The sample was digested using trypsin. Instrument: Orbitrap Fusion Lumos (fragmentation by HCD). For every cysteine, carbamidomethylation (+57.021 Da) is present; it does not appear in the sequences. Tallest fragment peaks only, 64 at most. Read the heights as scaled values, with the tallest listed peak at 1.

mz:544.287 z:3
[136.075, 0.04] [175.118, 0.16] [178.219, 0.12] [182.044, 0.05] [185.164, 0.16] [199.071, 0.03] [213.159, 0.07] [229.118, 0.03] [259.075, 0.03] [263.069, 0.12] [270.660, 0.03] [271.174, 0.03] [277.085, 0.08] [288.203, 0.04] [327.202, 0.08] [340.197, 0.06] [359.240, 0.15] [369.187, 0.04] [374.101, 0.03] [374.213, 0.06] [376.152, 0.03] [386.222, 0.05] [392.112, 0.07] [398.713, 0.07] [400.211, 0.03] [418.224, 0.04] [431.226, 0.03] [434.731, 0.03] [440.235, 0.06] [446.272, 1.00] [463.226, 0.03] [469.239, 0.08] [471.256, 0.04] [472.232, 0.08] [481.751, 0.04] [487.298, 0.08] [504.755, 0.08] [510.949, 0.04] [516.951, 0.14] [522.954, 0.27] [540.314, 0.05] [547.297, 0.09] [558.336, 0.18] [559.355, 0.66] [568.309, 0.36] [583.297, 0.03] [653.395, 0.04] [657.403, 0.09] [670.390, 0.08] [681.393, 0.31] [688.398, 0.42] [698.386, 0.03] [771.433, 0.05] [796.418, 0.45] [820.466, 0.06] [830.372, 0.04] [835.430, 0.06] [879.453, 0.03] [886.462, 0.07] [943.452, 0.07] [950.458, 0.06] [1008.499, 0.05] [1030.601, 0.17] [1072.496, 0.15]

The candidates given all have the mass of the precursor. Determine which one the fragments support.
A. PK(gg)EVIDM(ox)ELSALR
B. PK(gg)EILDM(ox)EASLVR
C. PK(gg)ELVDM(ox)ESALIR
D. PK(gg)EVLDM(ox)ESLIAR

Choice A, PK(gg)EVIDM(ox)ELSALR.

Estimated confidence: almost certain, 99%
Matched peaks:
175.118 → y1
185.164 → int. VI-CO
213.159 → int. VI
229.118 → int. EV
259.075 → int. M(ox)E-H2O
263.069 → int. DM(ox)
271.174 → y2-NH3
277.085 → int. M(ox)E
288.203 → y2
340.197 → b2
359.240 → y3
374.101 → int. DM(ox)E-H2O
376.152 → int. IDM(ox)
386.222 → y7-CH4SO(2+)
392.112 → int. DM(ox)E
398.713 → b6(2+)
418.224 → y7(2+)
431.226 → y11(3+)
446.272 → y4
463.226 → b7-H2O(2+)
469.239 → b3
471.256 → int. K(gg)EV
472.232 → b7(2+)
522.954 → precursor-CH4SO(3+)
540.314 → a4
559.355 → y5
568.309 → b4
653.395 → a5
670.390 → y6-H2O
681.393 → b5
688.398 → y6
771.433 → y7-CH4SO
796.418 → b6
835.430 → y7
879.453 → b7-CH4SO
886.462 → y8-CH4SO
943.452 → b7
950.458 → y8
1008.499 → b8-CH4SO
1072.496 → b8